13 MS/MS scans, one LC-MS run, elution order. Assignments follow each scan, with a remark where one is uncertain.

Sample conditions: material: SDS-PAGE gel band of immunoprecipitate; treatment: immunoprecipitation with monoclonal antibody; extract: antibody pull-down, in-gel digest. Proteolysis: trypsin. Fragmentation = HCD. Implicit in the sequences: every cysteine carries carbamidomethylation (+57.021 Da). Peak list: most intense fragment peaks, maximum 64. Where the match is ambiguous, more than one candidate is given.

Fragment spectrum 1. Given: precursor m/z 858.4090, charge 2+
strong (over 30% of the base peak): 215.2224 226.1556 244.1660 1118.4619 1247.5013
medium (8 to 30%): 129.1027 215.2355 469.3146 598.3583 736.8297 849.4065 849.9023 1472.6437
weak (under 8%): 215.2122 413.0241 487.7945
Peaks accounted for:
- y2, 244.17
- y4, 469.31
- y5, 598.36
- b9, 1118.46
- b10, 1247.50
- b12, 1472.64
- b12 2+, 736.83
- y1-H2O, 129.10
- y2-H2O, 226.16
- p-H2O 2+, 849.41
- p-NH3 2+, 849.90
Proposed peptide: KEERDDETDEPKPK (possible)

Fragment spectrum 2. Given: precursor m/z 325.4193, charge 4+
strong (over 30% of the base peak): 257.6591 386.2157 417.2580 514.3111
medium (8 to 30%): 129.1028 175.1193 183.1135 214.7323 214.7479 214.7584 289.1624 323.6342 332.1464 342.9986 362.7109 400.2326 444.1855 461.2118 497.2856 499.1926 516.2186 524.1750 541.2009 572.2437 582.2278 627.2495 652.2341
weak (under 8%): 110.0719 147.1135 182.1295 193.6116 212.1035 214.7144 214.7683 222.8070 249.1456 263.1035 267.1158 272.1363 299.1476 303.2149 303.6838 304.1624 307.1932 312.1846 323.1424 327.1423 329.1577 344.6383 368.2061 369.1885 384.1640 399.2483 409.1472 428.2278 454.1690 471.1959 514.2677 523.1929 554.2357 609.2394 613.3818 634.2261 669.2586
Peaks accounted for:
- y1, 147.11
- y2, 303.21
- y3, 417.26
- y4, 514.31
- y4 2+, 257.66
- y5, 613.38
- y5 2+, 307.19
- y1-H2O, 129.10
- y3-H2O, 399.25
- y3-NH3, 400.23
- y4-NH3, 497.29
- y4-NH3 2+, 249.15
- y6-NH3 2+, 362.71
- b5-NH3, 541.20
- b6-NH3, 669.26
- int(PN), 212.10
- int(DR), 272.14
- int(DRG), 329.16
- int(PNR), 368.21
- int(DRGD), 444.19
Proposed peptide: NDRGDQVPNRK (confident)
Protein: Cell division cycle and apoptosis regulator protein 1 (CCAR1, Q8IX12) | Location: 305-315 | Species: Homo sapiens

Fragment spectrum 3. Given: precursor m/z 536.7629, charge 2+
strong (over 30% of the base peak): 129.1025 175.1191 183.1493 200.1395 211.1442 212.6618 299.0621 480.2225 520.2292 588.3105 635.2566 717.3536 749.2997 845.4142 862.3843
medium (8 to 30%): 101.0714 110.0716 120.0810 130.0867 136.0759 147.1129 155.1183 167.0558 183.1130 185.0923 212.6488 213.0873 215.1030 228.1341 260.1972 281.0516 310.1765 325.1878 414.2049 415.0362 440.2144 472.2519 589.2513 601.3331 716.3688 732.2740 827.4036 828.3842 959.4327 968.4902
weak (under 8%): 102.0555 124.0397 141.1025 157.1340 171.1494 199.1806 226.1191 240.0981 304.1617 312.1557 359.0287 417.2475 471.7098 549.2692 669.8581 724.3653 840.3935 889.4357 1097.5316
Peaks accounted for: none made
Proposed peptide: none found

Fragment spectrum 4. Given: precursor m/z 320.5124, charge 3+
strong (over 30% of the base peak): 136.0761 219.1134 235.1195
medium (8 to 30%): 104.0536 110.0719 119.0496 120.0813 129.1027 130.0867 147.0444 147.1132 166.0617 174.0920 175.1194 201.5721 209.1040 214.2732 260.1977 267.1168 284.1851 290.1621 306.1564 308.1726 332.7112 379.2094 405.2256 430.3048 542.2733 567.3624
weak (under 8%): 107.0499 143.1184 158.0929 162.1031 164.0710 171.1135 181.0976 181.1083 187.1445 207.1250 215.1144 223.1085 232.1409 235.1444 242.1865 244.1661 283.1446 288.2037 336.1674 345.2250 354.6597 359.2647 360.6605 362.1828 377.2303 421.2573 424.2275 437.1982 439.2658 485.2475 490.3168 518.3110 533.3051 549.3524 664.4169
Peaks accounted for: none made
Proposed peptide: no confident match

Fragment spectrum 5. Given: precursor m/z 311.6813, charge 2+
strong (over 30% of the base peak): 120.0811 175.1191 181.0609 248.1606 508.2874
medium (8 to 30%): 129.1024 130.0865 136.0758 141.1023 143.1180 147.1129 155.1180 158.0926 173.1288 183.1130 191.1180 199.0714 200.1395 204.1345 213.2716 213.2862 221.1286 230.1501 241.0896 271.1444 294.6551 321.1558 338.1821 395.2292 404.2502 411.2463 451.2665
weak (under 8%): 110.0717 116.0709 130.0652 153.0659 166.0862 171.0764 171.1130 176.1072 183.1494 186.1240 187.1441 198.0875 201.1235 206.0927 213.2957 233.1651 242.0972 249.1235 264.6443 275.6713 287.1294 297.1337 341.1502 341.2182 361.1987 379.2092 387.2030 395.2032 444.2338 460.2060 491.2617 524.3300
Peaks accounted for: none made
Proposed peptide: no reliable match

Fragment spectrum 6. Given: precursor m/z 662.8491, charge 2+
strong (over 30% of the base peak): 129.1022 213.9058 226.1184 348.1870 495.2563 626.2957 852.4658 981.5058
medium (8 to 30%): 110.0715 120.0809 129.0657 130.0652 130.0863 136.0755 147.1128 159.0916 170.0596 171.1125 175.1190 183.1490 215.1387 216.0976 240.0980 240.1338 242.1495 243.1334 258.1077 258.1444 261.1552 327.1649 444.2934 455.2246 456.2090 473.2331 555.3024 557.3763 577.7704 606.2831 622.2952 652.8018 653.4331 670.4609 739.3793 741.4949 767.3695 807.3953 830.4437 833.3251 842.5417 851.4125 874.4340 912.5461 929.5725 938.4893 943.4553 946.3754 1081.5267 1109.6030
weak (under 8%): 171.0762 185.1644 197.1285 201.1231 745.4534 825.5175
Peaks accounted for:
- y1, 147.11
- y2, 261.16
- y3, 348.19
- y4, 495.26
- y5, 626.30
- y6, 739.38
- y7, 852.47
- y8, 981.51
- y9, 1109.60
- y9 2+, 555.30
- b2, 216.10
- b4, 473.23
- b7, 830.44
- y1-H2O, 129.10
- y1-NH3, 130.09
- b3-NH3, 327.16
- b4-H2O, 455.22
- b4-NH3, 456.21
- F immonium, 120.08
Proposed peptide: TNKELLMFSNK (confident)
Protein: A-kinase anchor protein 11 (AKAP11, Q9UKA4) | Location: 1405-1415 | Species: Homo sapiens

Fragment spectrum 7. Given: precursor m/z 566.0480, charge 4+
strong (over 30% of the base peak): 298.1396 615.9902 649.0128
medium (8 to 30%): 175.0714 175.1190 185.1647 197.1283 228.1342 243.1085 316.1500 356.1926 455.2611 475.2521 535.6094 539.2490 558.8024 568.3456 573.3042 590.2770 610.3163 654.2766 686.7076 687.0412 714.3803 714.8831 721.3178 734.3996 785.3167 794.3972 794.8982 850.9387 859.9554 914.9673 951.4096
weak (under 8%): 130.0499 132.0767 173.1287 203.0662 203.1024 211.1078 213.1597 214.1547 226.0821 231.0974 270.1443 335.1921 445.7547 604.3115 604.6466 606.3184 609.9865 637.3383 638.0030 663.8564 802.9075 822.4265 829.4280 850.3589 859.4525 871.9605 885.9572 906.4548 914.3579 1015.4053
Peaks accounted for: none made
Proposed peptide: not identified
Some peaks fit a peptide that may have been co-isolated: VINQILTEMDGM(ox)STK, 3+, precursor 565.95. Ions: b2 213.16, y3 335.19, b4 455.26, y5 539.25, b5 568.35, y6 654.28, y7 785.32, y8 914.36, y9 1015.41

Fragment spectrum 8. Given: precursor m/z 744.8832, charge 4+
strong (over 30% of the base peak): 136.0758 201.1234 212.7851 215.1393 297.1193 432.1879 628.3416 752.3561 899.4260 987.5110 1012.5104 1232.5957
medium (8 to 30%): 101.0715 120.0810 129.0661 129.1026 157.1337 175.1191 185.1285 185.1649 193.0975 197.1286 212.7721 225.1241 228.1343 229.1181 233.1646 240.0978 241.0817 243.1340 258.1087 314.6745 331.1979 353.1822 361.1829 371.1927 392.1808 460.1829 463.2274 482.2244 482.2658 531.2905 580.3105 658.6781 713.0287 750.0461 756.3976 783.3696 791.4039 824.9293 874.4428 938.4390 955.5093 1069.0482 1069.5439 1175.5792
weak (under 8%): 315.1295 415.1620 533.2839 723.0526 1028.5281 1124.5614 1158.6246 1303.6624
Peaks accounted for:
- y3, 331.20
- y7, 783.37
- y13 2+, 756.40
- y14 2+, 824.93
- y17 2+, 987.51
- y17 3+, 658.68
- y18 2+, 1069.05
- y18 3+, 713.03
- y22 2+, 1303.66
- b2, 243.13
- b3, 371.19
- y1-H2O, 129.10
- y17-CH4SO 2+, 955.51
- y19-NH3 2+, 1124.56
- b2-H2O, 225.12
- b3-H2O, 353.18
- b4-H2O, 482.22
- a2, 215.14
- int(PVEH), 463.23
- Q immonium, 101.07
- F immonium, 120.08
- Y immonium, 136.08
- y18 2+ iso1, 1069.54
Proposed peptide: ELQELVQYPVEHPDKFLKFGM(ox)TPSK (probable)
Apparently also in the isolation window: DLYANTVLSGGTTM(ox)YPGIADR, 3+, precursor 744.36. Ions: y1 175.12, b2 229.12, y3 361.18, b3 392.18, y5 531.29, y6 628.34, y7 791.40, y8 938.44

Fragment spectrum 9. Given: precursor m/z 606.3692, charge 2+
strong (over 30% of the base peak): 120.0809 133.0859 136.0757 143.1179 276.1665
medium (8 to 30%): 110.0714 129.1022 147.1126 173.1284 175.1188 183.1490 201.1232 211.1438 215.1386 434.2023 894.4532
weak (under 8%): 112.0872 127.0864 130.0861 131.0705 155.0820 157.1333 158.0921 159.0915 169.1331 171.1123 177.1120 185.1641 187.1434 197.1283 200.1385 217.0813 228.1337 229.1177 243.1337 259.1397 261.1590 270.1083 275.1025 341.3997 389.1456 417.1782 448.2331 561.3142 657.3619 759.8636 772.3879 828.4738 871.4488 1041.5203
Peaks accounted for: none made
Proposed peptide: unidentified

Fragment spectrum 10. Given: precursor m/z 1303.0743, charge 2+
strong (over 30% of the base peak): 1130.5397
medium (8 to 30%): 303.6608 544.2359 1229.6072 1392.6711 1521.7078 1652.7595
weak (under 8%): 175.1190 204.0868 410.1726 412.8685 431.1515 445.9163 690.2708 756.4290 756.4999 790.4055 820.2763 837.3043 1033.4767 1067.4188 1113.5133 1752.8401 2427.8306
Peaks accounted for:
- y1, 175.12
- y6, 790.41
- y10, 1130.54
- y11, 1229.61
- y12, 1392.67
- y13, 1521.71
- y14, 1652.76
- b4, 431.15
- b5, 544.24
- y10-NH3, 1113.51
- b6-NH3, 690.27
- b7-NH3, 837.30
- b9-NH3, 1067.42
- int(YM(ox)V), 410.17
Proposed peptide: DNSNLYM(ox)VMEYVPGGEMFSHLR (probable)

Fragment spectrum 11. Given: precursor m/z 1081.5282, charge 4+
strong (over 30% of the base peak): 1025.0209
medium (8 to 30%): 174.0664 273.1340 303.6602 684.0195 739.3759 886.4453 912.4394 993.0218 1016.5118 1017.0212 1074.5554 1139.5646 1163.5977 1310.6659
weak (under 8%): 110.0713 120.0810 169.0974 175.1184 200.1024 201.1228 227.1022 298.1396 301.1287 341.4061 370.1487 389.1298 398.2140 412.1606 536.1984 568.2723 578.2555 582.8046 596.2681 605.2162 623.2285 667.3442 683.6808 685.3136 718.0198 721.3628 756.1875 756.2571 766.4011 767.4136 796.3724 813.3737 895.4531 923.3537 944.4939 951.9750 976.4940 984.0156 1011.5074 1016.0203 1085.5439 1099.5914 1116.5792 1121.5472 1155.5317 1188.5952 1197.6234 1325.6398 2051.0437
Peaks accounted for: none made
Proposed peptide: no peptide assigned

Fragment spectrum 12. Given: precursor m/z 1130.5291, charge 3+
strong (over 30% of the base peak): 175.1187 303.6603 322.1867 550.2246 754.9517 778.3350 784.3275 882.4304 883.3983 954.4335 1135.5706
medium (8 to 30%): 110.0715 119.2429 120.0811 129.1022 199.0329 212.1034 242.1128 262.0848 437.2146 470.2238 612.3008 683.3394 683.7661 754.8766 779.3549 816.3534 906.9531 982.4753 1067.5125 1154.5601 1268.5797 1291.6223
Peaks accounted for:
- y1, 175.12
- y2, 322.19
- y3, 437.21
- y6, 784.33
- y7, 883.40
- y8, 954.43
- y9, 1067.51
- y10, 1154.56
- y11, 1268.58
- b2 2+, 129.10
- F immonium, 120.08
Proposed peptide: KKM(ox)DLIDLEDETIDAEVM(ox)NSLAVTMDDFR (probable)

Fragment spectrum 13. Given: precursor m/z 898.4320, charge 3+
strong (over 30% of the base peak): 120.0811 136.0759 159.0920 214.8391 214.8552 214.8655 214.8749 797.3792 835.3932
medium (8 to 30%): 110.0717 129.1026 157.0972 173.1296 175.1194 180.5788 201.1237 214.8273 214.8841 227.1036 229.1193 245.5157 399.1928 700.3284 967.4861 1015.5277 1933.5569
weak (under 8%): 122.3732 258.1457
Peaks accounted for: none made
Proposed peptide: not identified